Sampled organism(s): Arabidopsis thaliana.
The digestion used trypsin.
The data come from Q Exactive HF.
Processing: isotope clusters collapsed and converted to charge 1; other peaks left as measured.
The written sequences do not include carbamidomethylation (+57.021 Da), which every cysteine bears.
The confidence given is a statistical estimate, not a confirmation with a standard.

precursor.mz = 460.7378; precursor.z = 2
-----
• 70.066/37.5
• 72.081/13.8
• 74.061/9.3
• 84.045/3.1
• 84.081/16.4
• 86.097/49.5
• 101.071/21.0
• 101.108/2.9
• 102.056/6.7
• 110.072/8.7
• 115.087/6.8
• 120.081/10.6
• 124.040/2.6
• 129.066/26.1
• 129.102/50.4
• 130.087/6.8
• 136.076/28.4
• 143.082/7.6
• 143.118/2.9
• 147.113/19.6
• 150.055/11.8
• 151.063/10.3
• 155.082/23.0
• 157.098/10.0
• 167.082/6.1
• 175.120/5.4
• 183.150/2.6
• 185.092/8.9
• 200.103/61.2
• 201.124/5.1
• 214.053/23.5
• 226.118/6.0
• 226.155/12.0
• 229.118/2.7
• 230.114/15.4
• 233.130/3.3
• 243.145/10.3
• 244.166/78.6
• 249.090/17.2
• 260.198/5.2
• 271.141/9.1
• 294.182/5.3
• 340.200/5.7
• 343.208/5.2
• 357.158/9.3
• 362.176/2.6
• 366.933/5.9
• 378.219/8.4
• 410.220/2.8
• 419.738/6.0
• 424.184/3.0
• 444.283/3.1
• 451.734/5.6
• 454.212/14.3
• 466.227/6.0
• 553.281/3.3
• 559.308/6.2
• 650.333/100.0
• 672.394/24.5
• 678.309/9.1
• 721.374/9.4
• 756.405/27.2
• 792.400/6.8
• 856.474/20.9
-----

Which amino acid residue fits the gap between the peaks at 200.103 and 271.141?
The gap is 71.038, which matches alanine (A), residue mass 71.037.

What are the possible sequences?
GAAAPVCFK [0.99]

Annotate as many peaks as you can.
| m/z | ion |
|---|---|
| 147.113 | y1 |
| 294.182 | y2 |
| 454.212 | y3 |
| 553.281 | y4 |
| 650.333 | y5 |
| 721.374 | y6 |
| 792.400 | y7 |
| 129.066 | b2 |
| 200.103 | b3 |
| 271.141 | b4 |
| 129.102 | y1-H2O |
| 130.087 | y1-NH3 |
| 101.071 | a2 |
| 243.145 | a4 |
| 451.734 | p-H2O++ |
| 357.158 | int(PVC) |
| 70.066 | Imm-P |
| 72.081 | Imm-V |
| 84.081 | Imm-K-NH3 |
| 101.108 | Imm-K |
| 120.081 | Imm-F |